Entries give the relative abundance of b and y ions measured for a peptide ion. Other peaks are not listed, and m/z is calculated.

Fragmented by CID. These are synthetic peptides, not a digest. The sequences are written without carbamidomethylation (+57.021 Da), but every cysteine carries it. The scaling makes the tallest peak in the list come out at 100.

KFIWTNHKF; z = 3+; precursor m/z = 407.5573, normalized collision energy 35
166.086 16 y1
216.124 3 y3++
273.145 7 y4++
276.171 2 b2
288.171 2 b4++
294.181 9 y2
323.669 7 y5++
389.255 10 b3
416.709 14 y6++
431.240 10 y3
464.245 9 b7++
473.251 43 y7++
528.293 21 b8++
545.283 16 y4
546.785 100 y8++
575.334 3 b4
646.331 9 y5
832.410 9 y6

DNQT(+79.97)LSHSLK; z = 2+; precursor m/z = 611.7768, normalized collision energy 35
230.077 3 b2
260.197 3 y2
347.229 9 y3
358.136 2 b3
484.288 12 y4
497.242 7 y8++
538.724 2 b9++
539.150 2 b4
554.263 100 y9++
571.320 38 y5
652.234 1 b5
684.404 13 y6
739.266 1 b6
865.418 7 y7
876.325 4 b7
963.357 3 b8
993.477 1 y8
1076.441 4 b9

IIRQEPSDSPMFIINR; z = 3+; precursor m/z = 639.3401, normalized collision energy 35
201.627 3 y3++
227.175 3 b2
256.171 1 b4++
258.169 4 y4++
289.162 11 y2
331.703 3 y5++
369.219 5 b6++
383.277 3 b3
397.223 1 y6++
402.246 42 y3
412.735 7 b7++
445.749 100 y7++
470.248 18 b8++
489.265 31 y8++
511.335 9 b4
513.764 74 b9++
515.330 42 y4
546.779 11 y9++
562.291 21 b10++
590.295 13 y10++
627.811 70 b11++
662.398 51 y5
701.345 45 b12++
703.343 3 y12++
737.430 2 b6
757.887 60 b13++
767.372 5 y13++
793.439 24 y6
814.429 18 b14++
824.462 9 b7
845.422 22 y14++
871.451 9 b15++
890.492 57 y7
901.965 2 y15++
939.489 13 b8
977.524 13 y8
1026.521 40 b9
1092.551 6 y9
1179.583 2 y10
1254.615 3 b11

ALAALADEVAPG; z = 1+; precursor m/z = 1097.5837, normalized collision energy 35
626.351 2 b7
755.393 5 b8
842.425 2 y9
854.462 39 b9
925.499 100 b10
1022.552 18 b11
1026.547 1 y11

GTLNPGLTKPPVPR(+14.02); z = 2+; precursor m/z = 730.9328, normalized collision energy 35
286.187 7 y2
385.256 1 y3
386.203 2 b4
461.298 1 y8++
482.309 4 y4
483.256 2 b5
489.808 2 y9++
538.335 69 y10++
540.278 3 b6
579.361 100 y5
595.356 16 y11++
636.869 5 b13++
651.898 8 y12++
653.362 64 b7
702.422 11 y13++
707.456 19 y6
754.409 10 b8
808.504 45 y7
882.504 9 b9
921.588 6 y8
978.609 7 y9
979.557 3 b10
1075.662 39 y10
1076.610 11 b11
1175.678 6 b12
1189.705 2 y11
1272.731 4 b13

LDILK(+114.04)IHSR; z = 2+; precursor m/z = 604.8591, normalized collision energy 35
175.119 3 y1
229.118 4 b2
262.151 21 y2
342.202 19 b3
377.720 4 y5++
399.210 40 y3
405.758 2 b6++
434.262 23 y6++
455.286 12 b4
474.287 5 b7++
490.804 100 y7++
512.294 40 y4
517.803 7 b8++
548.317 41 y8++
697.424 15 b5
754.432 46 y5
810.508 21 b6
867.516 22 y6
947.567 23 b7
980.600 3 y7
1034.599 9 b8

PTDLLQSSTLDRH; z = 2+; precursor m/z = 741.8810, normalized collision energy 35
312.178 27 y2
314.135 45 b3
364.688 1 y6++
427.205 56 y3
472.233 2 y8++
528.775 6 y9++
540.289 43 y4
585.317 20 y10++
641.337 28 y5
642.831 36 y11++
664.346 18 b12++
668.361 30 b6
693.355 32 y12++
728.369 36 y6
755.393 5 b7
815.401 99 y7
842.425 4 b8
943.459 100 y8
1056.557 52 b10
1169.627 16 y10
1171.584 16 b11
1284.654 7 y11
1327.685 27 b12
1385.702 1 y12

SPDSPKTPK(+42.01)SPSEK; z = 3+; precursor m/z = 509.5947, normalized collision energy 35
185.092 15 b2
274.140 2 y5++
300.119 13 b3
357.177 3 b7++
359.193 2 y6++
363.187 1 y3
387.151 19 b4
407.719 47 y7++
458.243 12 y8++
460.240 12 y4
484.204 2 b5
490.756 12 b9++
522.290 4 y9++
534.272 5 b10++
547.272 23 y5
570.817 28 y10++
612.299 15 b6
614.333 44 y11++
626.314 1 b12++
671.846 100 y12++
690.836 2 b13++
713.346 11 b7
717.378 3 y6
720.372 5 y13++
814.430 15 y7
915.478 4 y8
980.505 1 b9

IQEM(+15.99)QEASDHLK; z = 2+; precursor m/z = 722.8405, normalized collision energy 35
242.150 27 b2
260.197 10 y2
371.193 18 b3
397.256 31 y3
464.230 1 y8++
512.283 24 y4
518.228 10 b4
537.748 5 y9++
593.246 73 b10++
599.315 52 y5
602.269 55 y10++
646.286 10 b5
649.788 18 b11++
666.298 40 y11++
670.352 65 y6
775.329 18 b6
799.394 39 y7
846.366 14 b7
927.453 32 y8
933.398 5 b8
1048.425 17 b9
1074.488 43 y9
1185.484 40 b10
1203.531 100 y10
1298.568 20 b11

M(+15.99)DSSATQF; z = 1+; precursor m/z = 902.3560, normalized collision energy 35
263.070 2 b2
294.145 3 y2
350.102 8 b3
395.193 10 y3
437.134 4 b4
466.230 4 y4
508.171 19 b5
553.262 8 y5
609.218 33 b6
640.294 11 y6
737.277 100 b7
755.321 3 y7

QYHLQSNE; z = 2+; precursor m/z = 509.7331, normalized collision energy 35
148.060 17 y1
262.103 33 y2
349.135 92 y3
429.188 33 b3
436.206 75 b7++
445.704 17 y7++
477.194 50 y4
542.272 33 b4
590.278 17 y5
670.331 100 b5
727.337 8 y6
757.363 50 b6
871.406 67 b7